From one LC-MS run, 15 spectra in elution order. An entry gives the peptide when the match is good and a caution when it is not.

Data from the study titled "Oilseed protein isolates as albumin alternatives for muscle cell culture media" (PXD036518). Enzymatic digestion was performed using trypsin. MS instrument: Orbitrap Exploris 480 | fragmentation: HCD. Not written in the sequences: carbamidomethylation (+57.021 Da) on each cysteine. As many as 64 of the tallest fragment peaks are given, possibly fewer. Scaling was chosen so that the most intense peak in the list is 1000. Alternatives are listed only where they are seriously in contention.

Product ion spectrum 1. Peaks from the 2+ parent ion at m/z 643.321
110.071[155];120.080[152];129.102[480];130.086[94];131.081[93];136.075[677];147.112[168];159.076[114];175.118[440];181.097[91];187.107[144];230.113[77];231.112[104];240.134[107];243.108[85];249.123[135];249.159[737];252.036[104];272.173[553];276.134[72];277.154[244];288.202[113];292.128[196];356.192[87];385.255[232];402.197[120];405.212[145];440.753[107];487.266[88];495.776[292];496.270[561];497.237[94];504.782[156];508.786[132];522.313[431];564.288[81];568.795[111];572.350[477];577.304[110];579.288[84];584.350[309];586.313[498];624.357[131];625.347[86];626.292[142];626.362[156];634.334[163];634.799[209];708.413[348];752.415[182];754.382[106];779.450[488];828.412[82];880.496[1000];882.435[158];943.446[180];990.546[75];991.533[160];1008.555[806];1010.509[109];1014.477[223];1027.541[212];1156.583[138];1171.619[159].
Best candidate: SALADGDHSSVVK
Chance of being right: 0.90
Mods: none; Elemental formula: C53H88N16O21; Order taken from the database: S1-A2, G6-V12
Peak annotations: {"129.102": "y1-18", "1014.477": "y10", "943.446": "y9", "147.112": "y1", "110.071": "immonium H", "159.076": "b2", "497.237": "b6-18", "130.086": "y1-17", "131.081": "a2", "828.412": "y8", "564.288": "y11^2+"}
Probable co-eluting peptide: KEFQQAQHLR (2+, m/z 642.84): y1 175.118, y2 288.202, b3 405.212, y5 624.357, y6 752.415, y8 1027.541, y9 1156.583

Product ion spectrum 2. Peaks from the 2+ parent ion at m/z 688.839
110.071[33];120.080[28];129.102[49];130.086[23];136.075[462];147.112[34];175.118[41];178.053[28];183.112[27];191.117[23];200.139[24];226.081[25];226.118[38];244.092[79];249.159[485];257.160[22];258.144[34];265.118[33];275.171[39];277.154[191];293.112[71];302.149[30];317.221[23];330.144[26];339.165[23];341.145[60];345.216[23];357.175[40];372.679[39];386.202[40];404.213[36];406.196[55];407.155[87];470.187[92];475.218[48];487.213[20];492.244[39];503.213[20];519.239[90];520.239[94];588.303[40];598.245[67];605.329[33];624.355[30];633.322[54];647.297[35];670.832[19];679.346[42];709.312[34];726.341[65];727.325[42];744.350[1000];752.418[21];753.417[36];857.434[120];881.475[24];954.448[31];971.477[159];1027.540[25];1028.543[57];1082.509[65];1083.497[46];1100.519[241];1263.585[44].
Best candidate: LYENLPQDEQK
Chance of being right: 0.99
Mods: none; Elemental formula: C60H93N15O22; Order taken from the database: none
Peak annotations: {"744.350": "y6", "249.159": "a2", "136.075": "immonium Y", "1100.519": "y9", "277.154": "b2", "971.477": "y8", "857.434": "y7", "520.239": "b4", "470.187": "internal PQDE", "519.239": "y4", "407.155": "internal YEN", "244.092": "internal EN", "293.112": "internal YE", "598.245": "internal PQDEQ", "726.341": "y6-18", "1082.509": "y9-18", "341.145": "internal PQD", "406.196": "b3", "633.322": "b5", "129.102": "y1-18", "1083.497": "y9-17", "1263.585": "y10", "727.325": "y6-17", "357.175": "internal ENL", "386.202": "y3-18", "275.171": "y2", "492.244": "a4", "372.679": "y6^2+", "226.118": "internal PQ", "404.213": "y3", "647.297": "y5", "147.112": "y1", "258.144": "y2-17", "265.118": "internal YE-28", "605.329": "a5", "954.448": "y8-17", "226.081": "internal EN-18", "339.165": "internal ENL-18", "130.086": "y1-17", "257.160": "y2-18", "503.213": "b4-17"}

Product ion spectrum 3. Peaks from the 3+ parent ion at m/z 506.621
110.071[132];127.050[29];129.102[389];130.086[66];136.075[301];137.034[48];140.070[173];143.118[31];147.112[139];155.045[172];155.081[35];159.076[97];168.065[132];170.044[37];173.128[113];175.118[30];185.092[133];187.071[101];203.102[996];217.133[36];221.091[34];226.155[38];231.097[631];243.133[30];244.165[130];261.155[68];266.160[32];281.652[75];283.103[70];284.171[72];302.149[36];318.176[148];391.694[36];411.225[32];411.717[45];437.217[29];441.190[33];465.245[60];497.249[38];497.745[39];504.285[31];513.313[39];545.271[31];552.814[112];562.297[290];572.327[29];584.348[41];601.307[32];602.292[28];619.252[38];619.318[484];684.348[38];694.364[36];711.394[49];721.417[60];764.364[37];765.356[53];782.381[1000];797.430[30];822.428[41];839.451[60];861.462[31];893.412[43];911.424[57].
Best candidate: DAVKPPLITHAMPK
Chance of being right: 0.90
Mods: none; Elemental formula: C69H116N18O18S; Order taken from the database: D1-A2, V3-K4, P6-L7, T9-A11
Peak annotations: {"129.102": "y1-18", "147.112": "y1", "110.071": "immonium H", "244.165": "y2", "552.814": "y10^2+", "187.071": "b2", "159.076": "a2", "130.086": "y1-17", "721.417": "b7", "226.155": "y2-18", "684.348": "y6", "504.285": "y9^2+", "797.430": "y7", "572.327": "b11^2+"}
Probable co-eluting peptide: TEYGPFGNK (2+, m/z 506.74): b2 231.097, y2 261.155, y3 318.176, y4 465.245, y5 562.297, y6 619.318, y7 782.381, y8 911.424

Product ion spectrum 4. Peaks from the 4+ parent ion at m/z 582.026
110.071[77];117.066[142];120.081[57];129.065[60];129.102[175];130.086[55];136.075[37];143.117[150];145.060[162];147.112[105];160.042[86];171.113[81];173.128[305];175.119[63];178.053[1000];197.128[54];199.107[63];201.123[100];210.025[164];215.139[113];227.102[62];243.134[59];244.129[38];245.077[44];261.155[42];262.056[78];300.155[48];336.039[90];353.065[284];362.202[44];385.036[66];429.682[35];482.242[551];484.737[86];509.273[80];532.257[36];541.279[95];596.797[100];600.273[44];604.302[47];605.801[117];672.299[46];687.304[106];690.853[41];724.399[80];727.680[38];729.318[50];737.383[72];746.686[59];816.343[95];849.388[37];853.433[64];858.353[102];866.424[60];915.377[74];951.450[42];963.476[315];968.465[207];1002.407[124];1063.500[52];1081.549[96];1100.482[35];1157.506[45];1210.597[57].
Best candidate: SGGERAEEEGIEIDESKFTNK
Chance of being right: 0.99
Mods: none; Elemental formula: C96H153N27O40; Order taken from the database: G3-E7, S16-K17
Peak annotations: {"968.465": "y8", "129.102": "y1-18", "145.060": "b2", "117.066": "a2", "1002.407": "b10", "605.801": "y10^2+", "687.304": "b7", "147.112": "y1", "596.797": "y10-18^2+", "1081.549": "y9", "541.279": "y9^2+", "816.343": "b8", "484.737": "y8^2+", "724.399": "y6", "509.273": "y4", "853.433": "y7", "746.686": "y20^3+", "1210.597": "y10", "120.081": "immonium F", "130.086": "y1-17", "300.155": "internal EGI", "362.202": "y3", "261.155": "y2", "690.853": "y12^2+", "727.680": "y19^3+", "244.129": "y2-17"}

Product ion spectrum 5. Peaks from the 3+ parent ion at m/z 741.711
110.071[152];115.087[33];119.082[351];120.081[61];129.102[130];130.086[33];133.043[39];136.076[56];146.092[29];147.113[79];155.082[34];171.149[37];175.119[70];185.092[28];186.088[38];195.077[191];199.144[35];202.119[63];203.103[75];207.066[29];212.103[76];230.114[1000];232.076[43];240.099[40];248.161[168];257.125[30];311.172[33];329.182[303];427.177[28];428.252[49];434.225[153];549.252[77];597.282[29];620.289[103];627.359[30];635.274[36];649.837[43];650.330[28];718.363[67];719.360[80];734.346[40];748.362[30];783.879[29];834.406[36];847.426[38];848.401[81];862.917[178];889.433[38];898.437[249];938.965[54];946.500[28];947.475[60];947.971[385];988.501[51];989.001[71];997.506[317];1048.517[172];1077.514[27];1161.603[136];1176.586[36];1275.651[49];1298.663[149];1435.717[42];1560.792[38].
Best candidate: TQVVAGTMHHLTVEVADGETK
Chance of being right: 0.90
Mods: none; Elemental formula: C94H155N27O33S; Order taken from the database: T1-Q2, G18-E19
Peak annotations: {"230.114": "b2", "947.971": "y18^2+", "997.506": "y19^2+", "329.182": "b3", "898.437": "y17^2+", "862.917": "y16^2+", "1048.517": "y10", "248.161": "y2", "434.225": "y4", "110.071": "immonium H", "1298.663": "y12", "1161.603": "y11", "129.102": "y1-18", "620.289": "y6", "848.401": "y8", "719.360": "y7", "147.113": "y1", "549.252": "y5", "212.103": "b2-18", "989.001": "y19-17^2+", "718.363": "y13^2+", "202.119": "a2", "947.475": "y9", "938.965": "y18-18^2+", "988.501": "y19-18^2+", "428.252": "b4", "649.837": "y12^2+", "1435.717": "y13", "889.433": "y17-18^2+", "171.149": "internal VV-28", "834.406": "y15^2+", "199.144": "internal VV", "311.172": "b3-18", "130.086": "y1-17", "783.879": "y14^2+", "427.177": "internal GTMH"}

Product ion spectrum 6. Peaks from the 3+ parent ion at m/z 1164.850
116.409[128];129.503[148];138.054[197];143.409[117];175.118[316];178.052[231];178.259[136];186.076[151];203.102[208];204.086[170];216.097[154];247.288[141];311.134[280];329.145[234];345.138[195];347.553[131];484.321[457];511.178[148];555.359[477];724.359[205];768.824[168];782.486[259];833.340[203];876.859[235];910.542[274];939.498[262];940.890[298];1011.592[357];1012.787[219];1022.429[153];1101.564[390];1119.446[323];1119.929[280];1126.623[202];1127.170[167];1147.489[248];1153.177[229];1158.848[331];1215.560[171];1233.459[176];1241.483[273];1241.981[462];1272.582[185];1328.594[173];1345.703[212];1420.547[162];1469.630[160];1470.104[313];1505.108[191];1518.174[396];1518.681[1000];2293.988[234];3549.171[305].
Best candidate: [+42.0106]-ATNEPEHENRDAEESGANEDEDTGAQVAPIVR
Chance of being right: 0.90
Mods: acetylation on the N-terminus; Elemental formula: C140H218N44O61; Taxon: Brassica napus; Order taken from the database: T2-N3, P5-D20, G24-A25, Q26-V27, P29-V31
Peak annotations: {"1518.681": "y28^2+ M+1", "555.359": "y5", "1241.981": "b22^2+ M+1", "484.321": "y4", "1518.174": "y28^2+", "1011.592": "y10", "1158.848": "precursor-18^3+", "1119.446": "b20^2+", "175.118": "y1", "311.134": "b3-18", "910.542": "y9", "1241.483": "b22^2+", "782.486": "y7", "329.145": "b3", "1126.623": "y11", "345.138": "internal TNE", "1505.108": "b28^2+", "1127.170": "y31^3+", "216.097": "internal SGA"}

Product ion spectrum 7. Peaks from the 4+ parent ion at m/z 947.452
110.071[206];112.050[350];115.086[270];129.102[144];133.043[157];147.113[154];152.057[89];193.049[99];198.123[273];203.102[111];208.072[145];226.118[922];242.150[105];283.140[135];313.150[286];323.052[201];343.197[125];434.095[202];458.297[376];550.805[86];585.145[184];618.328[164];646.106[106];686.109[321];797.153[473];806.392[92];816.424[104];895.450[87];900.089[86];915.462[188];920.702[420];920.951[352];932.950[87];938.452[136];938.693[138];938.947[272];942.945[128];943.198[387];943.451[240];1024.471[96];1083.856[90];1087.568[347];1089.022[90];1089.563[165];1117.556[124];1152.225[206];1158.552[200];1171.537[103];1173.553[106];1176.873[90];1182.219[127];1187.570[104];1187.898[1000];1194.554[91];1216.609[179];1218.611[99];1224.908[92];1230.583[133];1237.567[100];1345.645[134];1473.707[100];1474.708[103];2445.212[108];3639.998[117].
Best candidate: [+42.0106]-SQGPQQRPPLLQQCCNELHQEEPLCVCPTLK
Chance of being right: 0.90
Mods: acetylation on the N-terminus; Elemental formula: C158H256N48O52S4; Order taken from the database: S1-L18, P23-V26, P28-L30
Peak annotations: {"943.198": "precursor-17^4+", "458.297": "y4", "1087.568": "y9", "943.451": "precursor-17^4+ M+1", "110.071": "immonium H", "1216.609": "y10", "618.328": "y5", "133.043": "immonium C(cam)", "147.113": "y1", "129.102": "y1-18", "1345.645": "y11", "942.945": "precursor-18^4+", "1474.708": "y12 M+1", "1473.707": "y12", "806.392": "b7-18", "1089.022": "b18^2+"}

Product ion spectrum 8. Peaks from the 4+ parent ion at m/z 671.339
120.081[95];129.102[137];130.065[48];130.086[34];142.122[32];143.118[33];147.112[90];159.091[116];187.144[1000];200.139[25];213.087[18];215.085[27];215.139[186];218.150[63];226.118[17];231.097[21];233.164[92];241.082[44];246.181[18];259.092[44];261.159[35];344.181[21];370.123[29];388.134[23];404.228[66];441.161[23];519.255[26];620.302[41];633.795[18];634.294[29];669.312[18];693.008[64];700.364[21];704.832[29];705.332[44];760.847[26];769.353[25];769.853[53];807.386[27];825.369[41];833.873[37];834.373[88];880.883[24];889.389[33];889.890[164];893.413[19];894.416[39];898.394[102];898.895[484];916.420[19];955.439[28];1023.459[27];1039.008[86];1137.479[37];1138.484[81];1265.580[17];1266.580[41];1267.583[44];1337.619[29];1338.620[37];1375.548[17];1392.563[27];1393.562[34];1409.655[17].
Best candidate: LFMTLPDDEKKLWHTHEWEVK
Chance of being right: 0.60
Peak annotations: {"129.102": "y1-18", "159.091": "immonium W", "120.081": "immonium F", "233.164": "a2", "147.112": "y1", "1039.008": "y16^2+", "693.008": "y16^3+", "261.159": "b2", "130.086": "y1-17", "246.181": "y2"}

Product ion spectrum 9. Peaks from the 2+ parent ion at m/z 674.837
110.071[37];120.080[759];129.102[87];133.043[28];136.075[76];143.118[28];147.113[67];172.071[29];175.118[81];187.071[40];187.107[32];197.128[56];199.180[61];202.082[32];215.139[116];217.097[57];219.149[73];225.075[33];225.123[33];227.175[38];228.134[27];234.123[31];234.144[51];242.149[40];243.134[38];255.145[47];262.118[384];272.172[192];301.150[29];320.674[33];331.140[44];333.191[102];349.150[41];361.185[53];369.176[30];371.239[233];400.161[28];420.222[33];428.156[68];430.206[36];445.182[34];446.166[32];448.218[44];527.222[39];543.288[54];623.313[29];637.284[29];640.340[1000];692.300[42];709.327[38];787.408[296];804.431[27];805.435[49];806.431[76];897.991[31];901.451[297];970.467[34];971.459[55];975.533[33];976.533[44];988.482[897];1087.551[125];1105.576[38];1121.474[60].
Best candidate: GGFVSNFPGDVPR
Chance of being right: 0.99
Mods: none; Elemental formula: C61H89N17O18; Order taken from the database: G1-F3, G9-D10
Peak annotations: {"640.340": "y6", "988.482": "y9", "120.080": "immonium F", "262.118": "b3", "901.451": "y8", "787.408": "y7", "371.239": "y3", "272.172": "y2", "1087.551": "y10", "333.191": "a4", "175.118": "y1", "197.128": "internal VP", "971.459": "y9-17", "543.288": "y5", "361.185": "b4", "255.145": "y2-17", "331.140": "internal SNF-18", "448.218": "b5", "692.300": "b7-17", "349.150": "internal SNF", "709.327": "b7", "430.206": "b5-18", "970.467": "y9-18", "420.222": "a5", "320.674": "y6^2+", "187.107": "internal VS", "202.082": "internal SN", "234.123": "a3", "369.176": "internal PGDV", "623.313": "y6-17", "301.150": "internal VSN"}

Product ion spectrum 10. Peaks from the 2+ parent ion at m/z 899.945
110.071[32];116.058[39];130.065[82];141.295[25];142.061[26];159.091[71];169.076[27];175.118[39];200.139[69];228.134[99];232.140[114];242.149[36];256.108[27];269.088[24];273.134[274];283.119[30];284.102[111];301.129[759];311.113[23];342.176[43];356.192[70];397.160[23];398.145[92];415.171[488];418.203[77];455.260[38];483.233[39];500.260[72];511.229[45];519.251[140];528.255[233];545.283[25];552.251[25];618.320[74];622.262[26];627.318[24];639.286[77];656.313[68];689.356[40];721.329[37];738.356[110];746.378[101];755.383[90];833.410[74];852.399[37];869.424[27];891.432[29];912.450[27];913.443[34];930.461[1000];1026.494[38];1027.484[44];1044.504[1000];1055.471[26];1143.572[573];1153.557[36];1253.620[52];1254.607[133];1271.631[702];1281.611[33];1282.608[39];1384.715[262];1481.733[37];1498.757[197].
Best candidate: NWNIQVNPSGAVTGEGR
Chance of being right: 0.99
Mods: none; Elemental formula: C76H119N25O26; Order taken from the database: N1-W2, G14-E15
Peak annotations: {"930.461": "y10", "1044.504": "y11", "301.129": "b2", "1271.631": "y13", "1143.572": "y12", "415.171": "b3", "273.134": "a2", "1384.715": "y14", "528.255": "b4", "1498.757": "y15", "519.251": "y5", "1254.607": "y13-17", "232.140": "y2", "284.102": "b2-17", "738.356": "b6-17", "746.378": "y8", "228.134": "internal NI", "398.145": "b3-17", "755.383": "b6", "418.203": "y4", "639.286": "b5-17", "833.410": "y9", "618.320": "y6", "500.260": "a4", "159.091": "immonium W", "356.192": "internal NIQ", "200.139": "internal NI-28", "656.313": "b5", "1253.620": "y13-18", "511.229": "b4-17", "1027.484": "y11-17", "342.176": "internal QVN", "689.356": "y7", "175.118": "y1", "455.260": "internal NIQV", "1026.494": "y11-18", "1481.733": "y15-17", "852.399": "b7-17", "242.149": "internal IQ", "913.443": "y10-17", "283.119": "b2-18", "891.432": "precursor-17^2+", "912.450": "y10-18", "869.424": "b7", "627.318": "y13-18^2+", "397.160": "b3-18"}

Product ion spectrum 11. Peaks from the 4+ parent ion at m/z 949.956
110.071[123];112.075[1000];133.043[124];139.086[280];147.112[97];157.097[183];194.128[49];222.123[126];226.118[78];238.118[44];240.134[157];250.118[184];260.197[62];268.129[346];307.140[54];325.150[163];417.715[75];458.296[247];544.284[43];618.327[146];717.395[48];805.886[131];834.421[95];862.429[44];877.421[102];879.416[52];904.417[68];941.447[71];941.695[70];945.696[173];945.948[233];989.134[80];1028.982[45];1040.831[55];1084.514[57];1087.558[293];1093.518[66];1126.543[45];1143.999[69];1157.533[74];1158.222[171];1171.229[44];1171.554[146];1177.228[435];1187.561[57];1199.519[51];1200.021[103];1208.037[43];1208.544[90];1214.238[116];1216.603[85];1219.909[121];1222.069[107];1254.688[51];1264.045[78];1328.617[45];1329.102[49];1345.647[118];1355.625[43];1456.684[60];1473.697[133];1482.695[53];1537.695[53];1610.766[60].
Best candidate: [+42.0106]-PQGPQQRPPLLQQCCNELHQEEPLCVCPTLK
Chance of being right: 0.99
Mods: acetylation on the N-terminus; Elemental formula: C160H258N48O51S4; Order taken from the database: P4-R7, P8-L11, C14-E17, P23-L24, P28-T29
Peak annotations: {"112.075": "a1", "1177.228": "y29^3+", "268.129": "b2", "1087.558": "y9", "458.296": "y4", "945.948": "precursor-17^4+ M+1", "250.118": "b2-18", "945.696": "precursor-17^4+", "1158.222": "y28^3+", "325.150": "b3", "240.134": "a2", "618.327": "y5", "1473.697": "y12", "805.886": "y13^2+", "133.043": "immonium C(cam)", "110.071": "immonium H", "1219.909": "y30^3+", "1345.647": "y11", "1200.021": "y19-17^2+ M+1", "877.421": "y7", "147.112": "y1", "834.421": "b7", "1208.544": "y19^2+ M+1", "1216.603": "y10", "226.118": "internal PQ", "417.715": "b7^2+", "1143.999": "y18^2+", "260.197": "y2", "1456.684": "y12-17", "1610.766": "y13", "307.140": "b3-18", "1199.519": "y19-17^2+", "1254.688": "b11", "717.395": "y6", "862.429": "y14^2+", "1208.037": "y19^2+", "544.284": "y9^2+", "1355.625": "b22^2+"}

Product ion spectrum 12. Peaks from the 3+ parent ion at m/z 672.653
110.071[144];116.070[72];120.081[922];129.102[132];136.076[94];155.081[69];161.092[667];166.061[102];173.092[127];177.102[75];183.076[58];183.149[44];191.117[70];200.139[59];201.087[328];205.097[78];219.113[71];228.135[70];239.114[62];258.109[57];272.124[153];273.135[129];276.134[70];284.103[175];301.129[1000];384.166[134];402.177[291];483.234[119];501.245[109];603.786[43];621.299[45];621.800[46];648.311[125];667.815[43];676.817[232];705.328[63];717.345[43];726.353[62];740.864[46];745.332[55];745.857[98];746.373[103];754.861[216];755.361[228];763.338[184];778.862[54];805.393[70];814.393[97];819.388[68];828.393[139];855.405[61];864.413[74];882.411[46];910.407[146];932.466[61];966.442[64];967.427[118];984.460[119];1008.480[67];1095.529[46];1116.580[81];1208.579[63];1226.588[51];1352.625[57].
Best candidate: YHTVFDFGKEQVGFAEAA
Chance of being right: 0.99
Mods: none; Elemental formula: C94H130N22O28; Order taken from the database: Y1-H2, E10-Q11, A15-E16
Peak annotations: {"301.129": "b2", "120.081": "immonium F", "161.092": "y2", "201.087": "internal AE", "402.177": "b3", "676.817": "b11^2+", "755.361": "b13^2+ M+1", "754.861": "b13^2+", "763.338": "b6", "272.124": "y3-18", "910.407": "b7", "110.071": "immonium H", "828.393": "b14^2+", "384.166": "b3-18", "273.135": "a2", "173.092": "internal AE-28", "648.311": "b5", "483.234": "b4-18", "967.427": "b8", "501.245": "b4", "745.857": "b13-18^2+", "136.076": "immonium Y", "205.097": "internal FG", "177.102": "internal FG-28", "219.113": "internal FA", "228.135": "internal QV", "191.117": "internal FA-28", "276.134": "internal GFA", "819.388": "b14-18^2+", "1008.480": "precursor^2+", "239.114": "internal HT", "726.353": "b12^2+", "855.405": "b15-17^2+", "200.139": "internal QV-28", "183.076": "internal AE-18", "1352.625": "b11", "258.109": "internal EQ", "745.332": "b6-18", "1095.529": "b9", "882.411": "a7", "667.815": "b11-18^2+", "603.786": "b10-18^2+", "717.345": "b12-18^2+"}

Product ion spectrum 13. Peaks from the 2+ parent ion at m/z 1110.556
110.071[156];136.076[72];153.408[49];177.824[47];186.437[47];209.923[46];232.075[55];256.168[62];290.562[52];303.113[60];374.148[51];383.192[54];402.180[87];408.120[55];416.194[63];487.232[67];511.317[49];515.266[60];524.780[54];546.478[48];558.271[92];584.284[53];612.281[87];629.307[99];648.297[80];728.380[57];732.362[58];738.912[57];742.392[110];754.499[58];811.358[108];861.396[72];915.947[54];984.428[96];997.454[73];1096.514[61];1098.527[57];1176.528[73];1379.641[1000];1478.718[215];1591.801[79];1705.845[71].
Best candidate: LAACVNIVPGVESVYEWEGK
Chance of being right: 0.90
Mods: only the fixed ones; Elemental formula: C100H154N24O31S; Order taken from the database: L1-A3, P9-E12, S13-V14, E16-K20
Peak annotations: {"1379.641": "y12", "1478.718": "y13", "742.392": "b7", "811.358": "y6", "629.307": "b6", "612.281": "b6-17", "402.180": "internal AACV", "648.297": "y5", "1591.801": "y14", "997.454": "y8", "136.076": "immonium Y", "1705.845": "y15", "487.232": "internal CVNI", "416.194": "b4", "256.168": "b3", "303.113": "internal AAC", "515.266": "b5", "232.075": "internal AC", "383.192": "internal PGVE", "374.148": "internal CVN"}

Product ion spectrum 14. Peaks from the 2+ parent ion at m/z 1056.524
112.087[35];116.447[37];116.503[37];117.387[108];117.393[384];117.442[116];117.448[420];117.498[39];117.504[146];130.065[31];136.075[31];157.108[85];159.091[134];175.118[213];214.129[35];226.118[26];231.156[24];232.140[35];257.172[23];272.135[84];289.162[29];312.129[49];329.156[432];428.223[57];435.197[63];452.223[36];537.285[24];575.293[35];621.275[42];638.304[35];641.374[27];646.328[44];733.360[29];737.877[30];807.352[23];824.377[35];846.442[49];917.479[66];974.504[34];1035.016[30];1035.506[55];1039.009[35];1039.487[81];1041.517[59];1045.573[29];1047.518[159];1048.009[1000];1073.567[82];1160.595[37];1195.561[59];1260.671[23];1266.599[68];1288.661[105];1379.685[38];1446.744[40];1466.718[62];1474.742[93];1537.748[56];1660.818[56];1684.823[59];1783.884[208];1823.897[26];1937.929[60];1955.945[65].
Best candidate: RGDVFASLAGVSQWWYNR
Chance of being right: 0.99
Mods: none; Elemental formula: C97H138N28O26; Order taken from the database: none
Peak annotations: {"1048.009": "precursor-17^2+", "329.156": "b3", "175.118": "y1", "1783.884": "y15", "1047.518": "precursor-18^2+", "159.091": "immonium W", "1288.661": "b13", "1474.742": "b14", "157.108": "y1-18", "272.135": "y2-17", "1073.567": "b11", "1266.599": "y10", "917.479": "b9", "1955.945": "y17", "435.197": "y3-17", "1466.718": "y12", "1937.929": "b17", "1195.561": "y9", "1684.823": "y14", "428.223": "b4", "1660.818": "b15", "1537.748": "y13", "312.129": "b3-17", "846.442": "b8", "646.328": "b6", "621.275": "y4-17", "1446.744": "a14", "1379.685": "y11", "1160.595": "b12", "452.223": "y3", "112.087": "immonium R-17", "214.129": "b2", "638.304": "y4", "575.293": "b5", "824.377": "y5", "974.504": "b10", "136.075": "immonium Y", "737.877": "b14^2+", "733.360": "b7", "289.162": "y2", "1045.573": "a11", "1823.897": "b16", "537.285": "b11^2+", "1260.671": "a13", "807.352": "y5-17"}

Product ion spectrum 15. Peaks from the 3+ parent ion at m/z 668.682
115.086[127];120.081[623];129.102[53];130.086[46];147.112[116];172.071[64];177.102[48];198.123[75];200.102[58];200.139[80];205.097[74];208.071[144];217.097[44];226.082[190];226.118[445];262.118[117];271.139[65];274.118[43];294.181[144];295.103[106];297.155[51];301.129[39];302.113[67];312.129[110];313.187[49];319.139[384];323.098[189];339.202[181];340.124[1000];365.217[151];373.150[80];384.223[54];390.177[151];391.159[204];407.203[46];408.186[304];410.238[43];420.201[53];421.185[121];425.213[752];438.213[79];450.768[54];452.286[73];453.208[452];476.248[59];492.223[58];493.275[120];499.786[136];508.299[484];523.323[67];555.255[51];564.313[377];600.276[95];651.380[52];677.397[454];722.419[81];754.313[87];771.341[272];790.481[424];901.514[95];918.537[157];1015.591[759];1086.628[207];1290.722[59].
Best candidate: [-17.0265]-QNNIFNGFAPQILAQAFK
Chance of being right: 0.99
Mods: cyclisation to pyroglutamate on the N-terminus; Elemental formula: C94H138N24O25; Order taken from the database: Q1-N2
Peak annotations: {"340.124": "b3", "1015.591": "y9", "425.213": "a4", "120.081": "immonium F", "508.299": "y9^2+", "677.397": "y6", "453.208": "b4", "226.118": "internal PQ", "790.481": "y7", "319.139": "internal FNG", "564.313": "y5", "771.341": "b7", "1086.628": "y10", "226.082": "b2", "323.098": "b3-17", "339.202": "y6^2+", "918.537": "y8", "365.217": "y3", "390.177": "internal NGFA", "208.071": "b2-18", "294.181": "y2", "499.786": "y9-17^2+", "493.275": "y4", "262.118": "internal FN", "147.112": "y1", "312.129": "a3", "901.514": "y8-17", "600.276": "b5", "754.313": "b7-17", "198.123": "internal PQ-28", "205.097": "internal GF", "452.286": "internal PQIL", "523.323": "internal PQILA", "271.139": "internal AQA", "172.071": "internal NG", "1290.722": "y12", "476.248": "y4-17", "200.102": "internal AQ", "384.223": "internal LAQA", "129.102": "y1-18", "651.380": "internal PQILAQ", "297.155": "internal APQ", "313.187": "internal LAQ", "177.102": "internal GF-28", "130.086": "y1-17", "410.238": "internal APQI"}